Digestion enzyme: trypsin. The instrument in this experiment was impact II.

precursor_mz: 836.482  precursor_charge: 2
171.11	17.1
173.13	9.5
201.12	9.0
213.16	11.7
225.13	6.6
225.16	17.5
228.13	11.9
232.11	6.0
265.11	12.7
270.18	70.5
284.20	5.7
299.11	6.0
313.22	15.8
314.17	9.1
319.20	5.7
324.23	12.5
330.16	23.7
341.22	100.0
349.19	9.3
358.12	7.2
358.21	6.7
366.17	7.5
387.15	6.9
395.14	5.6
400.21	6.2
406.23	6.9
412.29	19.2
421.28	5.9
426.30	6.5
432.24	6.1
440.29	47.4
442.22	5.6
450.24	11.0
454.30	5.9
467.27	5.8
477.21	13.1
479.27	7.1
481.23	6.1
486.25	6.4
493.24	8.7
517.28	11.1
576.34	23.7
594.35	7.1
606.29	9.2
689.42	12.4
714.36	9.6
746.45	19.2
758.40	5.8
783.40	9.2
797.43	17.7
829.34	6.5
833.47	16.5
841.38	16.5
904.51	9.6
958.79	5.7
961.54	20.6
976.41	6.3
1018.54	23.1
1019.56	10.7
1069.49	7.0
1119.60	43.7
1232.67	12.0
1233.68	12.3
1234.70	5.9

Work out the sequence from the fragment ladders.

Precursor record: m/z 836.482 | charge 2+ | neutral mass 1670.949 Da.

y ladder as read from the C-terminus, with water plus a proton (19.018) as the base:
y ion 319.20: +300.18 = a gap of unknown composition
y ion 406.23: +87.03 = S
y ion 576.34: +170.11 = a gap that could be A + V, or G + L/I
y ion 689.42: +113.08 = L/I
y ion 746.45: +57.03 = G
y ion 833.47: +87.02 = S
y ion 904.51: +71.04 = A
y ion 961.54: +57.03 = G
y ion 1018.54: +57.00 = G
y ion 1119.60: +101.06 = T
y ion 1232.67: +113.07 = L/I
MH+ - last y ion: 439.29 = a gap of unknown composition

Stepping through the b ions from the N-terminus, beginning from a proton (1.007):
b2 171.11: +170.10 = a gap that could be A + V, or G + L/I
b3 270.18: +99.07 = V
b4 341.22: +71.04 = A
b5 440.29: +99.07 = V

Combined: [170.10 Da]VAVLTGGASGL[170.11 Da]S[300.18 Da]. These steps give only the mass of each gap. Mass does not tell L from I, so L stands for either.

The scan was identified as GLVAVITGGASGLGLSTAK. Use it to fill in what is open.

The gap of 170.10 is GL, calculated 170.106.
The gap of 170.11 is GL, calculated 170.106.
The gap of 300.18 is TAK, calculated 300.180.
The whole peptide comes to 1670.957 Da, against 1670.949 measured.

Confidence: very strong, 99%
Marked peaks: 341.22: b4; 270.18: b3; 440.29: b5; 1119.60: y13; 576.34: y6; 1018.54: y12; 961.54: y11; 412.29: a5; 746.45: y8; 171.11: b2; 833.47: y9; 313.22: a4; 689.42: y7; 1233.68: y14 iso1; 1232.67: y14; 228.13: internal GLG; 904.51: y10; 406.23: y4; 284.20: internal LVA; 319.20: y3